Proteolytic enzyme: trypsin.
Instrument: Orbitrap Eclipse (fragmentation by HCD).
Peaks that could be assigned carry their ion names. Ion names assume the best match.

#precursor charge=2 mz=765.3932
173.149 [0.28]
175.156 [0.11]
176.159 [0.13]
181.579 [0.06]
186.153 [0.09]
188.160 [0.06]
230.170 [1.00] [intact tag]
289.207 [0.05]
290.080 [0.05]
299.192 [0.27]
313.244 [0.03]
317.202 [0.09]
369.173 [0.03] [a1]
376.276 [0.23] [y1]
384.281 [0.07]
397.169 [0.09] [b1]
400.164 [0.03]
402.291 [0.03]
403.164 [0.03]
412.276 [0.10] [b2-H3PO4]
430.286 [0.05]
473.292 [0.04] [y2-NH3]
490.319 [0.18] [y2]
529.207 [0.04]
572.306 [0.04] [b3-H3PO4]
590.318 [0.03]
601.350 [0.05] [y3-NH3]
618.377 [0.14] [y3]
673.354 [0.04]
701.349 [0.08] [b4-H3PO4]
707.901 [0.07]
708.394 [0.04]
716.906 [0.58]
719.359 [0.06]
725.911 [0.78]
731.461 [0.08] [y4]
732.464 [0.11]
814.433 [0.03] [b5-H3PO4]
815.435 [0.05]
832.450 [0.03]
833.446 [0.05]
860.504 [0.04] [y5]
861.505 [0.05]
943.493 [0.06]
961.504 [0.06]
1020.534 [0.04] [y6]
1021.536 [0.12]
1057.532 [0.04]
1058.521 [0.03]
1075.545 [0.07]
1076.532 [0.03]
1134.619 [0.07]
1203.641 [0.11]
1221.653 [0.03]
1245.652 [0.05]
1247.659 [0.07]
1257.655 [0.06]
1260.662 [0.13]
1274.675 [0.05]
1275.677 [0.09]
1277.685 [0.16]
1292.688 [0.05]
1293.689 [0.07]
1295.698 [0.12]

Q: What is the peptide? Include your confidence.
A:
#1 [TMT6plex]-S[Phospho]IC[Carbamidomethyl]ELQNK[TMT6plex], probability 99%

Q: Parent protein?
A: Autophagy-related protein 23, putative (PF3D7_1126700, Q8II97), residues 4 to 11.